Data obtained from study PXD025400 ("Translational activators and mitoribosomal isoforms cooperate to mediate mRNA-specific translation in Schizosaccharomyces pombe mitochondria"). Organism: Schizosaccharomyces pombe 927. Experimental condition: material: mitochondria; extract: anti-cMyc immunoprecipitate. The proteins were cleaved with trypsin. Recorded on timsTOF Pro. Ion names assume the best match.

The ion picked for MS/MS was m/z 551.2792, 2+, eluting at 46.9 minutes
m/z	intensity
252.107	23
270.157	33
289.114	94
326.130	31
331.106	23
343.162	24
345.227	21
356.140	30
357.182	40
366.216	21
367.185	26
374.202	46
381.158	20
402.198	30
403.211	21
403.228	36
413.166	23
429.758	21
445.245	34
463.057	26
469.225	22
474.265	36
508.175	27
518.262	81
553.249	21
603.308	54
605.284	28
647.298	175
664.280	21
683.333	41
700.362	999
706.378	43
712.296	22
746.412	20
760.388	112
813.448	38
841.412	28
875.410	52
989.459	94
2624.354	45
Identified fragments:
ion	m/z
y3	345.23
y4	474.27
y5	603.31
y6	700.36
y7	813.45
b3	289.11
b4	402.20
y6-NH3	683.33
a4	374.20
Rank 1: SSNIPEELGR, 0.99
Formula: C45H76N14O18
Theoretical neutral mass: 1100.5462 Da
Bonds covered: 5 of 9
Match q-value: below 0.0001
Species: Schizosaccharomyces pombe
Observed mass: 1100.544 Da
Stretches of unproven order: S1-N3, L8-R10